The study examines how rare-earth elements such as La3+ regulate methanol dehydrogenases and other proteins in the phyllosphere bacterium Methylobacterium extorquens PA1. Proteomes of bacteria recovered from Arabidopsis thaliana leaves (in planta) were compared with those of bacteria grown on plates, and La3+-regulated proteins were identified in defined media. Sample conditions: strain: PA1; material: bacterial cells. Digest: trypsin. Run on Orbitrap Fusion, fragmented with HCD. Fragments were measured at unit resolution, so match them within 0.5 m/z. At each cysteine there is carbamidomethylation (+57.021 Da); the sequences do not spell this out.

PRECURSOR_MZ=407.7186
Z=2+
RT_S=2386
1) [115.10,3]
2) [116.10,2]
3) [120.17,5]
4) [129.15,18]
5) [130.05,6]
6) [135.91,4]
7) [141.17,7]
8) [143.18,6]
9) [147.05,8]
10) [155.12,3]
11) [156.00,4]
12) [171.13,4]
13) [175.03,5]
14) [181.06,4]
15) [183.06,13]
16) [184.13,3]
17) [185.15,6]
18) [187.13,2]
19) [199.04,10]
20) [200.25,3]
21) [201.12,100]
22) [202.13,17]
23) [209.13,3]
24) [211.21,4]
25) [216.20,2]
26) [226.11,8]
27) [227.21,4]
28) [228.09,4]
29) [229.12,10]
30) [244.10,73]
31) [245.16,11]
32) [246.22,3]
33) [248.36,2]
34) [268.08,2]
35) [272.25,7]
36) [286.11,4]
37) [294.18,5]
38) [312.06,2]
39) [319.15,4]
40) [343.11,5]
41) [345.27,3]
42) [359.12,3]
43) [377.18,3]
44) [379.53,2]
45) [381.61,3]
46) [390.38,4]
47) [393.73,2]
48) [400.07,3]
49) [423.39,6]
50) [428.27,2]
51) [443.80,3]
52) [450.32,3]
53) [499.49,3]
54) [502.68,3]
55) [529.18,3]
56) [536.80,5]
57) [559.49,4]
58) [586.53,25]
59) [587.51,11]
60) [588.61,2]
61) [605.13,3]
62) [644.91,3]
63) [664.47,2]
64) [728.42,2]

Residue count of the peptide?
It has 8 residues.

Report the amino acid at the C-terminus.
K = lysine.

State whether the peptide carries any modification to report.
No, none to report.

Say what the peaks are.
[(147.05, "y1"), (244.10, "y2"), (359.12, "y3"), (529.18, "y5"), (229.12, "b2"), (286.11, "b3"), (343.11, "b4"), (129.15, "y1-H2O"), (226.11, "y2-H2O"), (268.08, "b3-H2O"), (201.12, "a2")]

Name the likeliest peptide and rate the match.
DLGGLDPK - almost certain

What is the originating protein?
Fumarate hydratase class II (fumC, A0A2N9AQV0), residues 68 to 75.

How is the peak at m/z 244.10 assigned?
The ion y2 gives the peak at m/z 244.10; it corresponds to the last 2 residues (PK), charge 1+.

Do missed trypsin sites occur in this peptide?
Missed sites: 0.